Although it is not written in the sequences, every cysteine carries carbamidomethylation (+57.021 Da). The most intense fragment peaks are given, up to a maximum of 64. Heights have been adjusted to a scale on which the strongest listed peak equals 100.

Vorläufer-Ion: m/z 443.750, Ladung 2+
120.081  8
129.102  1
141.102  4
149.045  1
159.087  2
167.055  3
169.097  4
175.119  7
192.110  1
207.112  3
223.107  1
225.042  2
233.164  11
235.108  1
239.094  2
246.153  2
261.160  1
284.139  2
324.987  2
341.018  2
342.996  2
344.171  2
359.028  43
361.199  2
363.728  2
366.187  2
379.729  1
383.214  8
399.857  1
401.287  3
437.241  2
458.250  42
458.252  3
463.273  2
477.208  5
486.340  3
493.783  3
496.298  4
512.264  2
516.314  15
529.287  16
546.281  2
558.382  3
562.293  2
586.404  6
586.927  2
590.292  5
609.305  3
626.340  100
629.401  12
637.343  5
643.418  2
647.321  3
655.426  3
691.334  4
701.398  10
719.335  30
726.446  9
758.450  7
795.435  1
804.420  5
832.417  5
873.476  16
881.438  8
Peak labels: y1 +R (175.119), y2 +W (361.199), y3 +P (458.252), y4 +A (529.287), y5 +P (626.340), b2 +FL (261.160), y2-NH3 (344.171), y4-NH3 (512.264), a2 (233.164), imm. F (120.081)
Match: FLPAPWR
Certainty: 98%
Modifications: none
Monoisotopic mass: 885.4861 Da
Explained intensity: 33%
Bond coverage: 5 of 6
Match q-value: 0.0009
Neutral mass: 885.485 Da
Residues the ladder does not order: F1-L2

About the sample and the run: This sample is of Chlamydomonas reinhardtii origin. Conditions of this sample: material: cells, membrane-enriched pellet; treatment: UV-B; time: 16 h; medium: High Salt Medium. Protein digestion was performed with trypsin. Analysis was carried out on Q Exactive HF.